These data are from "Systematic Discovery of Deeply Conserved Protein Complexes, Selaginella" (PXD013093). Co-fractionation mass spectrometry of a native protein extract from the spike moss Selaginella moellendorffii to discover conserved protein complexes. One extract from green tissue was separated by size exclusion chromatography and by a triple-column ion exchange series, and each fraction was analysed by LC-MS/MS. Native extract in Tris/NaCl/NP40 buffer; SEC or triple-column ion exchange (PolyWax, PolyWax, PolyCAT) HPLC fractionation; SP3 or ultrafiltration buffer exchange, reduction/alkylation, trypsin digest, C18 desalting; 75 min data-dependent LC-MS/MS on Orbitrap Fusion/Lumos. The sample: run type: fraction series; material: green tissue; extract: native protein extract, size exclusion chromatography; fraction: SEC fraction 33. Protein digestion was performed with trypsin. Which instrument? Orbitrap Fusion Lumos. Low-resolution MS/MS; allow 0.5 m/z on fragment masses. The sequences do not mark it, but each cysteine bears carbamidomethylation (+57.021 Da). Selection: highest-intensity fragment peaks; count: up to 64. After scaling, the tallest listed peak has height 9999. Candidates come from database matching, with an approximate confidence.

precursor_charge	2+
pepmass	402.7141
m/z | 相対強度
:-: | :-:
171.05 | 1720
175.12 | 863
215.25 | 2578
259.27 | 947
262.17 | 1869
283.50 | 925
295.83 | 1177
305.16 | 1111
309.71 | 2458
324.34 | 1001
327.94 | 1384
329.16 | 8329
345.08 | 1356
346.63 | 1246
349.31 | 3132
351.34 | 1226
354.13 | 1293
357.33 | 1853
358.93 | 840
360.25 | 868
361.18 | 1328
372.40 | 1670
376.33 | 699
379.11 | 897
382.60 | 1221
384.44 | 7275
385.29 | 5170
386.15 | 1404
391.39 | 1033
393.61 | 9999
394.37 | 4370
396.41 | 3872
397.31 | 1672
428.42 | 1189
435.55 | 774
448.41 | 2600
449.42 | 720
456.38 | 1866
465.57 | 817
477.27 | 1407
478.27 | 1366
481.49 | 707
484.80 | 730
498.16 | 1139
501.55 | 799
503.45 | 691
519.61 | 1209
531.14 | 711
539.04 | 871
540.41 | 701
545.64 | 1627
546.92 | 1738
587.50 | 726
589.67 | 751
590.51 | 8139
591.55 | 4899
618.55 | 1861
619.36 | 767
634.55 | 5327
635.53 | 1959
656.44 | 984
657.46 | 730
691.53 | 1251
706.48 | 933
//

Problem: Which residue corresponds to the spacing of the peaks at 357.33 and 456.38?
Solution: The match is valine (V): gap 99.05, residue mass 99.07.

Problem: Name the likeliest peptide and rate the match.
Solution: GIDAVSSR - fairly confident

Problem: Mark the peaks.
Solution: [(175.12, "y1"), (262.17, "y2"), (349.31, "y3"), (357.33, "b4"), (393.61, "precursor-H2O^2"), (448.41, "y4"), (449.42, "y4 M+1"), (456.38, "b5"), (634.55, "y6"), (635.53, "y6 M+1")]